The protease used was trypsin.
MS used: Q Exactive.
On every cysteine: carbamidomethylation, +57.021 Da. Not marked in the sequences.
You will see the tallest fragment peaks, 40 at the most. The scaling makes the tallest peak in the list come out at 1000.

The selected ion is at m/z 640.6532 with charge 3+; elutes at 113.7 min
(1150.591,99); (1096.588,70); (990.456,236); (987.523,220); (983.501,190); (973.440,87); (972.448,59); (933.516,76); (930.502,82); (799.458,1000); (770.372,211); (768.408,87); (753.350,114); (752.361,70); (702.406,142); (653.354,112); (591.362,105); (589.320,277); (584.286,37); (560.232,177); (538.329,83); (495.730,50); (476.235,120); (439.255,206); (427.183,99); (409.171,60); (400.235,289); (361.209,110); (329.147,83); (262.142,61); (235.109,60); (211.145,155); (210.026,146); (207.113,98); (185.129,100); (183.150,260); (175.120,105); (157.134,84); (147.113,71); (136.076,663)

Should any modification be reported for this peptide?
Modifications to report: none.

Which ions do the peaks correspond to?
ion	m/z
y1 +K	147.113
y2 +D	262.142
y3 +V	361.209
y4 +D	476.235
y5 +L	589.320
y6 +I	702.406
y7 +P	799.458
y7²⁺	400.235
y8 +M	930.502
y9 +G	987.523
y10 +Y	1150.591
b5	560.232
b6²⁺ +P	329.147
b7 +I	770.372
b9 +YG	990.456
b9²⁺	495.730
b7-H2O	752.361
b7-NH3	753.350
b9-H2O	972.448
b9-NH3	973.440
internal-PI-CO	183.150
internal-PI	211.145
internal-PILD	439.255
internal-PILDV	538.329
internal-PILDVD	653.354
Y immonium	136.076

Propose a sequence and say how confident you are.
1) DDKNSPIYGMPILDVDK [99%]
Probably mixed in: ALISQALFFDR, 2+, precursor 640.85. Ions: y1 175.120, b2 185.129, y4 584.286, y6 768.408, y8 983.501, y9 1096.588